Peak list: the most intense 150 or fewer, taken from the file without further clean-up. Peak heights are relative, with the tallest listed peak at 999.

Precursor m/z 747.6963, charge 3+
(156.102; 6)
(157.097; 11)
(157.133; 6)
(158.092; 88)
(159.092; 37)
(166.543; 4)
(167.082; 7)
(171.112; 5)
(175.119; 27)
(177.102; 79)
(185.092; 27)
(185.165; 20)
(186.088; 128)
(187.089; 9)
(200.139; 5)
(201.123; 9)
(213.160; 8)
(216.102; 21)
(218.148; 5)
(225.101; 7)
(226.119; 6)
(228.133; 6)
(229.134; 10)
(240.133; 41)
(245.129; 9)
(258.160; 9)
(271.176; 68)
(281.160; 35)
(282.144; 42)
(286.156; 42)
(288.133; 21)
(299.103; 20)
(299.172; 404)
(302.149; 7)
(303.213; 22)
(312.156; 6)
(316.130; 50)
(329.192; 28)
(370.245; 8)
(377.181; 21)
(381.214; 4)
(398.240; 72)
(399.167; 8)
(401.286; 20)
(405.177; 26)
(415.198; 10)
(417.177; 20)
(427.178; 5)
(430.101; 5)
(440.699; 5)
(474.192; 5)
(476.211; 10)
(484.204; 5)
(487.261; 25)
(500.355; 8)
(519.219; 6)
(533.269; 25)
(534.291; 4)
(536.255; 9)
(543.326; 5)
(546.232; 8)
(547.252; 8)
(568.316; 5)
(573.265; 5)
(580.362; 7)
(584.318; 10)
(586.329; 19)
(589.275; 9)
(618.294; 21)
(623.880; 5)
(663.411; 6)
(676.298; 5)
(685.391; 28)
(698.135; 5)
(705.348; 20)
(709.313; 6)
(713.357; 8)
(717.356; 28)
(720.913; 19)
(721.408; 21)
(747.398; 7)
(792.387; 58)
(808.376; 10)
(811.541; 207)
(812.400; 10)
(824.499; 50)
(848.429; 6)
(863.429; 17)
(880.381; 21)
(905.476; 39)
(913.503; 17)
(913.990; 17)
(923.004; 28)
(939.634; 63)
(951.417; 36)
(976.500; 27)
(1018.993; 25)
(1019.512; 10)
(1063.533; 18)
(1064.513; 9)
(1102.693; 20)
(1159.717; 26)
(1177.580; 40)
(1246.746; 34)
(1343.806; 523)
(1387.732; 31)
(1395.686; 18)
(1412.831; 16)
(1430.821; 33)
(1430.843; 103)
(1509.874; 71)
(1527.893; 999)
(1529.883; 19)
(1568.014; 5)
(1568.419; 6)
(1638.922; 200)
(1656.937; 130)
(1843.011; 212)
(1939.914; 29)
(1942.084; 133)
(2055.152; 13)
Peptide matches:
* [Carbamidomethyl]-FPSSAAFDAINSALSSEADRK, 0.40
Precursor neutral mass: 2240.067 Da
Peak labels:
a1	177.102
b2	302.149
y2	303.213
b4	476.211
b5	547.252
b6	618.294
y6	705.348
y7	792.387
y15++	812.400
b8	880.381
y8	905.476
b9	951.417
y9	976.500
y20++	1018.993
y10	1063.533
b10	1064.513
y11	1177.580
y19	1939.914

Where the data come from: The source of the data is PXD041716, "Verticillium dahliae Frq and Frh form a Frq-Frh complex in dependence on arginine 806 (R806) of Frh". Biological source: Verticillium dahliae JR2. Experimental condition: strain: JR2; material: mycelium; medium: simulated xylem medium; time: 2 days; extract: GFP pull-down eluate. The peptides come from proteins digested with trypsin. Instrument: Q Exactive HF. Fragment m/z values are singly charged equivalents where a charge could be assigned, and as recorded otherwise.